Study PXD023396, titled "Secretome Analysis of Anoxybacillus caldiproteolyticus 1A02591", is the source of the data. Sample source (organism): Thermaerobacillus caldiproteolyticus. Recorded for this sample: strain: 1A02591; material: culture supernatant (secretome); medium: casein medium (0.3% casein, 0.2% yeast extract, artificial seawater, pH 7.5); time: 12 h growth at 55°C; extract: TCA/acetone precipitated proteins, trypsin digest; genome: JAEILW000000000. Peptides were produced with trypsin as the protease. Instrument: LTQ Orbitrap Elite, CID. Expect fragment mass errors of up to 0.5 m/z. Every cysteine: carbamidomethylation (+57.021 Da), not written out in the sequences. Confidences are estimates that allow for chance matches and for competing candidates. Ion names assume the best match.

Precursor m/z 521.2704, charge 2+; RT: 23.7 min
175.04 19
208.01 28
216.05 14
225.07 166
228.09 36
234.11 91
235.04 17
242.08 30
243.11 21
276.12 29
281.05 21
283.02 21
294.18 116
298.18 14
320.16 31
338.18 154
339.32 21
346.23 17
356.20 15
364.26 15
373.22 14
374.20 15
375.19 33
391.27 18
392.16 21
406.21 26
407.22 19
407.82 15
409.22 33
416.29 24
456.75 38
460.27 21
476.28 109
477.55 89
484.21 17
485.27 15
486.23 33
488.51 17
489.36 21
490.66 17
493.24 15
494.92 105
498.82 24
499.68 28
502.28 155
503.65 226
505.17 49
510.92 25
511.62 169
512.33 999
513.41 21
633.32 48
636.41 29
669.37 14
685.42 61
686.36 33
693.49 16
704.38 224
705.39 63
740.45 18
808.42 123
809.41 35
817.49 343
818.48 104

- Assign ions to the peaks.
  - y2, 234.11
- y4, 406.21
- y6, 633.32
- y7, 704.38
- y8, 817.49
- b2, 225.07
- b3, 338.18
- b4, 409.22
- b6, 636.41
- b8, 808.42
- y5-NH3, 502.28
- b3-H2O, 320.16
- b5-H2O, 505.17
- precursor-H2O++, 512.33
- y7 M+1, 705.39
- b8 M+1, 809.41
- y8 M+1, 818.48

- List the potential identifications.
  SHLANIGDSK (prob. 99%)